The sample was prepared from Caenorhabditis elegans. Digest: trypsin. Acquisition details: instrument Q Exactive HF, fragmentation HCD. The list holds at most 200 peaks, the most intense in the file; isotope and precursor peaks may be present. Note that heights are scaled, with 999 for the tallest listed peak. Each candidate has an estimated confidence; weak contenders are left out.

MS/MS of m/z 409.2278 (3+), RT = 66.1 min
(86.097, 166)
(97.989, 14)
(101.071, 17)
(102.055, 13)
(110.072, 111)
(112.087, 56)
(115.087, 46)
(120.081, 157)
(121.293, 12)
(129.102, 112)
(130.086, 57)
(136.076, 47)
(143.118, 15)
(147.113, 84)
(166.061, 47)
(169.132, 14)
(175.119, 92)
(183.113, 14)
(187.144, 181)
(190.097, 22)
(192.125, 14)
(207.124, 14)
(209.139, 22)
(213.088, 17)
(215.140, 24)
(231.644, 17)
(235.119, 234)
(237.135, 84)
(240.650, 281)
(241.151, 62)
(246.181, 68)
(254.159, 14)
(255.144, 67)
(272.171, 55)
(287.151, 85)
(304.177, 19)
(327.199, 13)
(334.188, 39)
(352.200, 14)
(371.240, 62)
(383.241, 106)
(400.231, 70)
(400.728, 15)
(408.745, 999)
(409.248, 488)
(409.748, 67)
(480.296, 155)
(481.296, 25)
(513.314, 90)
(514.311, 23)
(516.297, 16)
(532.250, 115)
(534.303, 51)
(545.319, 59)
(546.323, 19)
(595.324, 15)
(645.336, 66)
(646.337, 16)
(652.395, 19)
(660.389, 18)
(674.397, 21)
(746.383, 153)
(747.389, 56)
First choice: TIRYPDPHVK - 99%
Modifications: none
Elemental formula: C56H88N16O15
Explained intensity: 47%
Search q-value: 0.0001
Residues the ladder does not order: T1-I2
Labelled peaks:
- y(4)^2, 240.650
- PH internal, 235.119
- a(2), 187.144
- imm. L/I, 86.097
- y(4), 480.296
- b(6), 746.383
- RYPD internal, 532.250
- y(1)-H2O, 129.102
- imm. H, 110.072
- y(3), 383.241
- y(1), 147.113
- HV internal, 237.135
- y(2), 246.181
- y(4)^2 isotope, 241.151
- b(3), 371.240
- y(1)-NH3, 130.086
- b(6) isotope, 747.389
- imm. R-NH3, 112.087
- b(4), 534.303
- imm. Y, 136.076
- PHV internal, 334.188
- y(4) isotope, 481.296
- b(2), 215.140
- HV-CO internal, 209.139
- PD internal, 213.088
- b(4)-H2O, 516.297
- y(5), 595.324
- PH-CO internal, 207.124
- y(3)^2, 192.125